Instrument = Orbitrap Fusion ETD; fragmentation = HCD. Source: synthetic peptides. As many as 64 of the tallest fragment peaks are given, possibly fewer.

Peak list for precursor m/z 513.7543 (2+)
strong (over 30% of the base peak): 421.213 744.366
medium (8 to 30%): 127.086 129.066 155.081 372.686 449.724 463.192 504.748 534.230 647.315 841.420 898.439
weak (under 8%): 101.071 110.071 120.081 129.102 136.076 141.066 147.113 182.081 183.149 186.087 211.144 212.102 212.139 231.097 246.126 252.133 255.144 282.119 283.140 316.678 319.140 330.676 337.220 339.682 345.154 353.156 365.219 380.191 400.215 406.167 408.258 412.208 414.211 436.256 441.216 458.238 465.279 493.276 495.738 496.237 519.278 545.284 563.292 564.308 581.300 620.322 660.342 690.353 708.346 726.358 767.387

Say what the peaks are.
y1 +Y 182.081 | y2 +H 319.140 | y3 +S 406.167 | y4 +G 463.192 | y5 +A 534.230 | y6 +L 647.315 | y7 +P 744.366 | y7 2+ 372.686 | y8 +P 841.420 | y8 2+ 421.213 | y9 +G 898.439 | y9 2+ 449.724 | b2 +GA 129.066 | b3 +G 186.087 | b4 +P 283.140 | b5 +P 380.191 | b6 +L 493.276 | b7 +A 564.308 | y7-H2O 726.358 | y8-H2O 2+ 412.208 | b9-H2O 690.353 | b10-H2O 2+ 414.211 | a2 101.071 | a4 255.144 | a6 465.279 | prec-H2O 2+ 504.748 | internal GP-CO 127.086 | internal GP 155.081 | internal PL-CO 183.149 | internal PL 211.144 | internal GPP 252.133 | internal GSH 282.119 | internal AGSH 353.156 | internal GPPL 365.219 | internal PPLAG 436.256 | internal PLAGSH 563.292 | imm(H) 110.071 | imm(Y) 136.076

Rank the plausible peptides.
GAGPPLAGSHY
Certainty: 0.99

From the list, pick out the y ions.
y1, y2, y3, y4, y5, y6, y7, y8 and y9.

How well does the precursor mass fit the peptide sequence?
The computed m/z is 513.7538; the error is therefore +1.0 ppm.